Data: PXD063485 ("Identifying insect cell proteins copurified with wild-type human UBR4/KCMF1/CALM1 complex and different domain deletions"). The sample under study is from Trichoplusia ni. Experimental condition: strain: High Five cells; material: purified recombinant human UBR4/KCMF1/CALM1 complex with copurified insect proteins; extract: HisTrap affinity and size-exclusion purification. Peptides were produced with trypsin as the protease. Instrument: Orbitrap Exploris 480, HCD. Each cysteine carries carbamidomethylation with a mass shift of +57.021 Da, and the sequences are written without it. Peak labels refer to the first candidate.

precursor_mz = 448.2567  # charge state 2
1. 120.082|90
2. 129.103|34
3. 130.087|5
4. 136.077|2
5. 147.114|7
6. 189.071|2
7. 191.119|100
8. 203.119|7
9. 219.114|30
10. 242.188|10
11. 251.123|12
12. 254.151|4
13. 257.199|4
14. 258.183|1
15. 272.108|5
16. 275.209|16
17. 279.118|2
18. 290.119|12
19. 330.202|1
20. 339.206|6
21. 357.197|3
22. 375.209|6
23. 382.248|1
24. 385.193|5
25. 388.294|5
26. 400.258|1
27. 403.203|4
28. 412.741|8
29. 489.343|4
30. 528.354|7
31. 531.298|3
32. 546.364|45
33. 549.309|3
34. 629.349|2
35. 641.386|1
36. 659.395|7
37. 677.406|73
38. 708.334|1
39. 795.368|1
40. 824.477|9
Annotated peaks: 191.119 a2; 120.082 immonium F; 677.406 y6; 546.364 y5; 129.103 y1-H2O; 219.114 b2; 275.209 y2; 290.119 MGT internal; 251.123 FM-CO internal; 242.188 LK internal; 824.477 y7; 412.741 y7 2+; 528.354 y5-H2O; 147.114 y1; 659.395 y6-H2O; 339.206 y6 2+; 375.209 b7 2+; 272.108 MGT-H2O internal; 388.294 y3; 130.087 y1-NH3; 257.199 y2-H2O; 403.203 MGTL internal; 489.343 y4; 279.118 FM internal; 189.071 MG internal; 330.202 y6-H2O 2+; 400.258 GTLK internal; 258.183 y2-NH3
Ranking:
* AFMGTLKK: 0.99
Mods: none
Chemical formula: C41H70N10O10S
Error: -1.0 ppm
Backbone bonds with an ion: 7 of 7
From protein: 60S ribosomal protein L3 (LOC113506956, A0A7E5WYP5)
Measured neutral mass: 894.499 Da